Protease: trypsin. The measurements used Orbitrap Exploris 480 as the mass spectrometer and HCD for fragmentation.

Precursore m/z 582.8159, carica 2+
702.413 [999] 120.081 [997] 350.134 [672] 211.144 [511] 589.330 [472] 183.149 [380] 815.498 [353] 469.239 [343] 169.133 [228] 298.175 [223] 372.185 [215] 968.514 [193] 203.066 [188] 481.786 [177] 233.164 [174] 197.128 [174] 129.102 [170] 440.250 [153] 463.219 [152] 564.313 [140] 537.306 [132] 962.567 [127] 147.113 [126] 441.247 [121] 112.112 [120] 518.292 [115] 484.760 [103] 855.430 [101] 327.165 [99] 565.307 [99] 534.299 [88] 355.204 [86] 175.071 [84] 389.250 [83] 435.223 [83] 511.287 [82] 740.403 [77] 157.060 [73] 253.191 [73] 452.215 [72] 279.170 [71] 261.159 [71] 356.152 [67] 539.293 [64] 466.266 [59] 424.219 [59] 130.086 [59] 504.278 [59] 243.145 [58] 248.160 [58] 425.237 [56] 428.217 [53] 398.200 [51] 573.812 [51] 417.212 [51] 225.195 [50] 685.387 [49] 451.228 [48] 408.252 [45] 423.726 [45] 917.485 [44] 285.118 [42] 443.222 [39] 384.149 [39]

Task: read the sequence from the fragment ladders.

The precursor sits at m/z 582.8159 with charge 2+, so the neutral mass is 1163.617 Da.

For the y series, read from the C-terminus and start from water plus a proton (19.018):
y1 147.113: +128.095 = K
y3 389.250: +242.137 = a gap that fits E + L/I, or K + N (order open)
y4 518.292: +129.042 = E
y5 589.330: +71.038 = A
y6 702.413: +113.083 = L/I
y7 815.498: +113.085 = L/I
y8 962.567: +147.069 = F
Delta (MH+ - last y): 202.06 = a gap that fits D + S (order open)

For the b series, read from the N-terminus and start from a proton (1.007):
b2 203.066: +202.059 = a gap that fits A + M, or D + S (order open)
b3 350.134: +147.068 = F
b4 463.219: +113.085 = L/I

These singly charged ions give only part of the sequence: <202.059>FLLAE<242.137>K. Read L as L or I.

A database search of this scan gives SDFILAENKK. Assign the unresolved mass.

SD accounts for the 202.059 gap (calc. 202.059).
NK accounts for the 242.137 gap (calc. 242.138).
The whole peptide comes to 1163.619 Da, against 1163.617 measured.

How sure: 99%
Fragment matches: 702.41 is y(6); 120.08 is immonium F; 350.13 is b(3); 589.33 is y(5); 815.50 is y(7); 372.19 is internal-ENK; 203.07 is b(2); 481.79 is y(8)++; 233.16 is internal-FI-CO; 129.10 is y(1)-H2O; 463.22 is b(4); 962.57 is y(8); 147.11 is y(1); 518.29 is y(4); 175.07 is a(2); 389.25 is y(3); 435.22 is a(4); 261.16 is internal-FI; 130.09 is y(1)-NH3; 243.15 is internal-NK; 573.81 is parent-H2O++; 685.39 is y(6)-NH3; 408.25 is y(7)++; 443.22 is internal-AENK